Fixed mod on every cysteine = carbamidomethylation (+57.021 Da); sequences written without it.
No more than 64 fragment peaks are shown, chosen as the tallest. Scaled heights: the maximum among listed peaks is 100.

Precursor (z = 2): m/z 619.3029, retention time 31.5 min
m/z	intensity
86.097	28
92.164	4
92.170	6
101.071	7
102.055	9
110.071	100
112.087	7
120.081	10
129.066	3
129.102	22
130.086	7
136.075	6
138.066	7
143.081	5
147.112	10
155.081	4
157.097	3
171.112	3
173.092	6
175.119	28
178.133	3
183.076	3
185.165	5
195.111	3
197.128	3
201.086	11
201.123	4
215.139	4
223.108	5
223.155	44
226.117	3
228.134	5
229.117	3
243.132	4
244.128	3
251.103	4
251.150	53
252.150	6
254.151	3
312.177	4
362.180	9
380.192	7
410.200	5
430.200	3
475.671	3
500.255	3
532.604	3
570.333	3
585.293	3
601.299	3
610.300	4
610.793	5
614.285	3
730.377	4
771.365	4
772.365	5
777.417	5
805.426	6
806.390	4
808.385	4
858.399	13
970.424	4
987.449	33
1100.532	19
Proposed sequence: HLESWCIHR (almost certain, 99%)
Mods: only the fixed ones; Theoretical neutral mass: 1236.5822 Da; Intensity explained: 62%; Bond coverage: 7 of 8; Protein: NADH dehydrogenase [ubiquinone] 1 beta subcomplex subunit 9 (Ndufb9, Q9CQJ8); Position in protein: 26-34; Taxon: Mus musculus; Order not shown by the fragments: C6-I7
Interpreted peaks: [(110.071, "imm(H)"), (251.150, "b2"), (223.155, "a2"), (987.449, "y7"), (175.119, "y1"), (86.097, "imm(L/I)"), (1100.532, "y8"), (858.399, "y6"), (102.055, "imm(E)"), (362.180, "b3-H2O"), (380.192, "b3"), (112.087, "imm(R-NH3)"), (312.177, "y2"), (215.139, "LE-CO internal"), (243.132, "LE internal"), (771.365, "y5"), (970.424, "y7-NH3"), (585.293, "y4")]

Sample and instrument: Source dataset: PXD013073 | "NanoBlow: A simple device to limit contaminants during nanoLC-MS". Biological source: Mus musculus. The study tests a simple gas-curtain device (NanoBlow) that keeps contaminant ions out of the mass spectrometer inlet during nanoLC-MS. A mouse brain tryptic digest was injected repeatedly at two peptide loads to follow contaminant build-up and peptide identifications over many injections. Experimental condition: material: brain tryptic digest; dose: 100 ng peptide injected. The digesting enzyme was trypsin. Recorded with HCD fragmentation (instrument: Q Exactive).